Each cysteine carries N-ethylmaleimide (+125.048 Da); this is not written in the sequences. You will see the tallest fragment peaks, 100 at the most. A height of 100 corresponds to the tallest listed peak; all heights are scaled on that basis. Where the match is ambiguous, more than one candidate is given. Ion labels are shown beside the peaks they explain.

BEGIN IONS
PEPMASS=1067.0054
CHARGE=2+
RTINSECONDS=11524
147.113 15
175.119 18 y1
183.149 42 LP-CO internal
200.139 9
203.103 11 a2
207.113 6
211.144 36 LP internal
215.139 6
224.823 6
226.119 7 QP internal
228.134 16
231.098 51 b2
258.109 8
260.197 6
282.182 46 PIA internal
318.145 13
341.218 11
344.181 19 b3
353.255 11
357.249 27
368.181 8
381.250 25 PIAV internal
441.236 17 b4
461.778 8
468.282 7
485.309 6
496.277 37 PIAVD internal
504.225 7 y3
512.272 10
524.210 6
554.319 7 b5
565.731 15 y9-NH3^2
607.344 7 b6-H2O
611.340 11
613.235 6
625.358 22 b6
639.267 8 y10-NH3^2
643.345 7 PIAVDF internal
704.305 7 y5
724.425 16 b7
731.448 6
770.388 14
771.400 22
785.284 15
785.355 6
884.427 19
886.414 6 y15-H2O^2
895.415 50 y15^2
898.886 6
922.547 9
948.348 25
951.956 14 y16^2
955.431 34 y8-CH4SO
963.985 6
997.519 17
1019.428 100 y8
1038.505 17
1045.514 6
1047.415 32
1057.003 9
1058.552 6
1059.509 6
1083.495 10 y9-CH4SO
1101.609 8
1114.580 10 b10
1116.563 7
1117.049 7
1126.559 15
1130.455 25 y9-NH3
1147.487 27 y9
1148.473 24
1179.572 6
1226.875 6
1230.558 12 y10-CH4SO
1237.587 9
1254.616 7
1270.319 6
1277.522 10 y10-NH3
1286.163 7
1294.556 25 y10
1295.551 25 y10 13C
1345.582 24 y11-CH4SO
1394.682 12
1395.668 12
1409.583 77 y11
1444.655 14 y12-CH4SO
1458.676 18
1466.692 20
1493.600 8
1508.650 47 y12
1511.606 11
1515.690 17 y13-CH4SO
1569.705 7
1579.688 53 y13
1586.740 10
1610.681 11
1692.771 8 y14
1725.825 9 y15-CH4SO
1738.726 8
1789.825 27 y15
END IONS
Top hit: TELPIAVDFQPAM[+15.9949]EATCR (prob. 99%)
PTMs: oxidation on M13
Formula: C92H145N23O31S2
Theoretical neutral mass: 2131.9918 Da
Precursor mass error: +2.1 ppm
Explained intensity: 62%
Backbone bonds with an ion: 12 of 17
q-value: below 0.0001
From protein: Trafficking protein particle complex subunit 10 (SIDL, Q9VFB7)
Protein positions: 890-907
Taxon: Drosophila melanogaster

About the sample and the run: The sample under study is from Drosophila melanogaster. Experimental condition: strain: S2R+; material: cells; genotype: control knockdown (lacZ dsRNA). Peptides were generated by digestion with trypsin. Measured on Q Exactive Plus (HCD).